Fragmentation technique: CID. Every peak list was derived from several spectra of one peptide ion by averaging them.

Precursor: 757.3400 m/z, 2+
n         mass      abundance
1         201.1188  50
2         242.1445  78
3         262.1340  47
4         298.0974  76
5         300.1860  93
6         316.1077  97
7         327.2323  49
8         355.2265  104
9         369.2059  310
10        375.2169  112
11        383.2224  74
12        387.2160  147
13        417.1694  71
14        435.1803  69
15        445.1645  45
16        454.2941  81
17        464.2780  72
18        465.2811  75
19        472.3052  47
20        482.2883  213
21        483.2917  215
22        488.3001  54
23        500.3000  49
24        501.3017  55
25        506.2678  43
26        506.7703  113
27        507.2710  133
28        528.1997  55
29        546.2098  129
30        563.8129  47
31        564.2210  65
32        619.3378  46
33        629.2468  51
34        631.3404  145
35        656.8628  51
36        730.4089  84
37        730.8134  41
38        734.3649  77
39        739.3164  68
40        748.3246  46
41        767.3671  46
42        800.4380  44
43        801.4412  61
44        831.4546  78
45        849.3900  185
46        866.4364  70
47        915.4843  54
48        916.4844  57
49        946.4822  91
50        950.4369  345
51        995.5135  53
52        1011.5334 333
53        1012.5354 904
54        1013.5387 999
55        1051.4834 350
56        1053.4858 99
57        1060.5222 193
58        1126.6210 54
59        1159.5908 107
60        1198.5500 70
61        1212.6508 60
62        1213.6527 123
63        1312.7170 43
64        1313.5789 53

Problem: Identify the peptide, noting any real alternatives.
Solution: EADFTTDDMILDK [high]

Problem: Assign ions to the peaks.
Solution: y(2) at 262.1340, y(3) at 375.2169, y(4) at 488.3001, y(5) at 619.3378, y(6) at 734.3649, y(7) at 849.3900, y(8) at 950.4369, y(9) at 1051.4834, y(10) at 1198.5500, y(11) at 1313.5789, b(3) at 316.1077, b(5) at 564.2210, b(3)-H2O at 298.0974, b(4)-H2O at 445.1645, b(5)-H2O at 546.2098, prec-H2O 2+ at 748.3246, int ADFT at 435.1803